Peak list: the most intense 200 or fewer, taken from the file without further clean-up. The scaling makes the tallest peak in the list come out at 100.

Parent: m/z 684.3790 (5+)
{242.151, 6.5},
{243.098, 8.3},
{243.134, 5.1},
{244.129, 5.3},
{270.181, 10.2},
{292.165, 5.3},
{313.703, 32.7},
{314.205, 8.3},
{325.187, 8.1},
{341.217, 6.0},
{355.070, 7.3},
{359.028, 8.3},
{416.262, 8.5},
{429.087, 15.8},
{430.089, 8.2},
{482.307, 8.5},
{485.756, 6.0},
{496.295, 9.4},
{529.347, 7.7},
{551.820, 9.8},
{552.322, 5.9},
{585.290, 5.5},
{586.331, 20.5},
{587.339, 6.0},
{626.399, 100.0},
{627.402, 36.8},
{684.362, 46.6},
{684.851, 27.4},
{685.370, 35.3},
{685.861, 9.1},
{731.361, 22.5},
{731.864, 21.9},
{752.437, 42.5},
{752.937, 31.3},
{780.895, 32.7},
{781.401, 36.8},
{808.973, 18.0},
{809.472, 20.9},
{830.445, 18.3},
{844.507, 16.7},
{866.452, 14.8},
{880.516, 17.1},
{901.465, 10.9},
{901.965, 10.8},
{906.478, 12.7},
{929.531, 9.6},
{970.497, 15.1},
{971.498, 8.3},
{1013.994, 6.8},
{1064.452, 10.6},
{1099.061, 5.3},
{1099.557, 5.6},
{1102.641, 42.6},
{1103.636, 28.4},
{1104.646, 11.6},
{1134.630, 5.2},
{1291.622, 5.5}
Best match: AYKQDDDLDKVVAVVAALTTAKPEHLPLLQR (prob. 0.90)
PTMs: none | Mass error: -2.4 ppm | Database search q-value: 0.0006 | Protein: Regulator of telomere elongation helicase 1 (Rtel1, Q0VGM9) | Protein positions: 1065-1095 | Neutral mass: 3416.859 Da | Order not shown by the fragments: A1-D9, K10-V11, V12-A13, T19-K22, P23-L26, L29-R31
Peak assignments:
* 626.399 = y5
* 1102.641 = y9
* 752.437 = y13^2+
* 781.401 = b14^2+ 13C
* 627.402 = y5 13C
* 780.895 = b14^2+
* 313.703 = y5^2+
* 752.937 = y13^2+ 13C
* 1103.636 = y9 13C
* 731.361 = b13^2+
* 731.864 = b13^2+ 13C
* 809.472 = y14^2+ 13C
* 830.445 = b15^2+
* 808.973 = y14^2+
* 844.507 = y15^2+
* 1104.646 = y9 13C2
* 901.465 = b17^2+
* 901.965 = b17^2+ 13C
* 1064.452 = b9
* 270.181 = int(VVA)
* 551.820 = y9^2+
* 929.531 = y17^2+
* 416.262 = y3
* 314.205 = y5^2+ 13C
* 529.347 = y4
* 242.151 = int(LQ)
* 341.217 = int(AVVA)
* 552.322 = y9^2+ 13C
* 1291.622 = b11
* 244.129 = int(DK)
* 292.165 = int(YK)

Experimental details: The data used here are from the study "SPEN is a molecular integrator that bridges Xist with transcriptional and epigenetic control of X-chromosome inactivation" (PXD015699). The sample under study is from Mus musculus. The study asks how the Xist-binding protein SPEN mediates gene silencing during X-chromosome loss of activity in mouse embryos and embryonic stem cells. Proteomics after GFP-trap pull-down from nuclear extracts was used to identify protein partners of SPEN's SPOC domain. Conditions of this sample: material: nuclear extract; extract: GFP-trap immunoprecipitate. Proteins were proteolysed with trypsin. The instrument in this experiment was Q Exactive HF-X; ions were fragmented by HCD.